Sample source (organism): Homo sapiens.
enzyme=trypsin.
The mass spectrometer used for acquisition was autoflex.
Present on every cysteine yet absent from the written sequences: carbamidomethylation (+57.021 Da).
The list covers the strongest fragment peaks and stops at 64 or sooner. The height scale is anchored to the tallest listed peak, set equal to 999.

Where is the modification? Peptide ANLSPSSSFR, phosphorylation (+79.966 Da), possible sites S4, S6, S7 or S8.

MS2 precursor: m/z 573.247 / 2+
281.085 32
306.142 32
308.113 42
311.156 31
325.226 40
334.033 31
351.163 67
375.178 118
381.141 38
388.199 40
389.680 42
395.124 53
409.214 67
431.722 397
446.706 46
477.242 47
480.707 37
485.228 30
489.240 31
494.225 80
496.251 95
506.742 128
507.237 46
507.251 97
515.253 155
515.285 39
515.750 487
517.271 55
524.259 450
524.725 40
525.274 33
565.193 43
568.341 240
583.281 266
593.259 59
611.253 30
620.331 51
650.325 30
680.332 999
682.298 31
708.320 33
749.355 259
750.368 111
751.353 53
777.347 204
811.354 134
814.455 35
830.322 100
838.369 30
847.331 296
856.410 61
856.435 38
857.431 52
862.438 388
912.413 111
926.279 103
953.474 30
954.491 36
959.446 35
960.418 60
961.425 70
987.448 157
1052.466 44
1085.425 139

The modification sits at S4, so the peptide is ANLS(ph)PSSSFR. Looking at y5 at 583.281 and y6 at 680.332, the match is with S4, not with S6. Localization to S4 is in line with y4 at 496.251, y5 at 583.281 and y6 at 680.332; localization to S7 is not. y4 at 496.251, y5 at 583.281 and y6 at 680.332: consistent with S4, not with S8.

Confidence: 99%
Ion assignments: y3 (409.214); y4 (496.251); y5 (583.281); y6 (680.332); y7 (847.331); y8 (960.418); y8++ (480.707); y7-H3PO4 (749.355); y7-NH3 (830.322); y7-H3PO4++ (375.178); y8-H3PO4 (862.438); y8-H3PO4++ (431.722); prec-H3PO4++ (524.259); y8 13C (961.425)